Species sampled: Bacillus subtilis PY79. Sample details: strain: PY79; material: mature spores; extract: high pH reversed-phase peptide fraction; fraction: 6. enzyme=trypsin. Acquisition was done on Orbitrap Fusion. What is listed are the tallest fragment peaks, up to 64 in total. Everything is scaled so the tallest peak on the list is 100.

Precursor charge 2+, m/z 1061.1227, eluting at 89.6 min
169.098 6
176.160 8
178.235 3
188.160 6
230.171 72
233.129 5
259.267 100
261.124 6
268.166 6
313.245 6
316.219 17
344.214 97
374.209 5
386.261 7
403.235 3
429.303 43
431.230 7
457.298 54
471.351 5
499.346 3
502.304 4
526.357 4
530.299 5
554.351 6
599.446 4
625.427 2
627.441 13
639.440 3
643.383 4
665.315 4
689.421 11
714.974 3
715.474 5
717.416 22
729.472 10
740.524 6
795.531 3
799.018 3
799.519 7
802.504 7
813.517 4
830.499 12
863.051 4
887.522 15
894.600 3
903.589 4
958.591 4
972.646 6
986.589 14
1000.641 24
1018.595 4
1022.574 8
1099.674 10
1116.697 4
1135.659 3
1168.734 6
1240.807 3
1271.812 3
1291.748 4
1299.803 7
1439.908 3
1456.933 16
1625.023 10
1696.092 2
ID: (+229.16)-NLPYIGVLK(+229.16)PAVYES
Probability: 99%
Modified residues: a TMT 6/10/11-plex tag on the N-terminus and a TMT 6/10/11-plex tag on K9
Theoretical neutral mass: 2120.2287 Da
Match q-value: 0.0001
Taxon: Bacillus subtilis
Marked peaks:
b(1): 344.21
whole tag: 230.17
b(2): 457.30
a(2): 429.30
b(4): 717.42
a(1): 316.22
b(9): 1456.93
b(6): 887.52
b(7): 986.59
internal-GVLK(+229.16): 627.44
b(5): 830.50
a(4): 689.42
b(8): 1099.67
b(11): 1625.02
y(7): 1022.57
internal-PYIG: 431.23
a(5): 802.50
b(3): 554.35
internal-PAV: 268.17
internal-PA: 169.10
internal-PY: 261.12
internal-PY-CO: 233.13
internal-LK(+229.16): 471.35
internal-LPY: 374.21
internal-PYIGV: 530.30
y(10): 1291.75
a(7): 958.59
internal-PYIGVL: 643.38
y(6): 665.32
a(3): 526.36
internal-LK(+229.16)PA: 639.44
y(8): 1135.66
b(9)-NH3: 1439.91
internal-K(+229.16)PAV: 625.43